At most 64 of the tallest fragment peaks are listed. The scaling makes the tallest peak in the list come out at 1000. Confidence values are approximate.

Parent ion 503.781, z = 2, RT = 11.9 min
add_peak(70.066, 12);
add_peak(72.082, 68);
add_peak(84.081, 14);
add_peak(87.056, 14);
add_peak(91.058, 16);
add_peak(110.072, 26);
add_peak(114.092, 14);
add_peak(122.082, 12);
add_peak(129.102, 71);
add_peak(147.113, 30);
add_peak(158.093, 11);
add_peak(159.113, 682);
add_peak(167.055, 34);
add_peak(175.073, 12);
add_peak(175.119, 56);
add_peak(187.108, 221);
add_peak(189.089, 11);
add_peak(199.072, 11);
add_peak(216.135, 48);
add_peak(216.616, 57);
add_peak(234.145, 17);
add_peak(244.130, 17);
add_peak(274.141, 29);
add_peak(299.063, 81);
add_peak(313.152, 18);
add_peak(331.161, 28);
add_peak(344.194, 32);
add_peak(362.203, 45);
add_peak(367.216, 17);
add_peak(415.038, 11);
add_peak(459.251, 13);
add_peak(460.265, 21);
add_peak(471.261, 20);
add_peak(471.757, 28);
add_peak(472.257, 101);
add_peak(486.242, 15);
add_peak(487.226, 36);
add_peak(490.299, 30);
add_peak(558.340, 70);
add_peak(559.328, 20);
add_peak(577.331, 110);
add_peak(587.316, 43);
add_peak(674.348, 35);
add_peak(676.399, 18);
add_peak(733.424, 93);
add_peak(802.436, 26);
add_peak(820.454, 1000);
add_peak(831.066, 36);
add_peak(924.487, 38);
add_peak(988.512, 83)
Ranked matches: {"SVSGVSKQSK": "near certain"}
Mods: none | Molecular formula: C41H75N13O16 | Monoisotopic mass: 1005.5455 Da | Bonds covered: 9 of 9 | Neutral mass: 1005.547 Da
What each peak is:
  72.082 imm V
  84.081 imm K-NH3
  129.102 y1-H2O
  147.113 y1
  159.113 a2
  187.108 b2
  216.135 y2-H2O
  234.145 y2
  244.130 internal VSG
  274.141 b3
  313.152 b4-H2O
  331.161 b4
  344.194 y3-H2O
  362.203 y3
  367.216 y7++
  460.265 y9++
  490.299 y4
  577.331 y5
  676.399 y6
  733.424 y7
  802.436 y8-H2O
  820.454 y8

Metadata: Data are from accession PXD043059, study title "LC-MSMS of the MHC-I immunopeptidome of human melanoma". The sample originates from Homo sapiens. Conditions of this sample: extract: MHC class I immunoprecipitated peptides. The peptides under study were measured in the absence of a protease digestion step. Data were collected on orbitrap.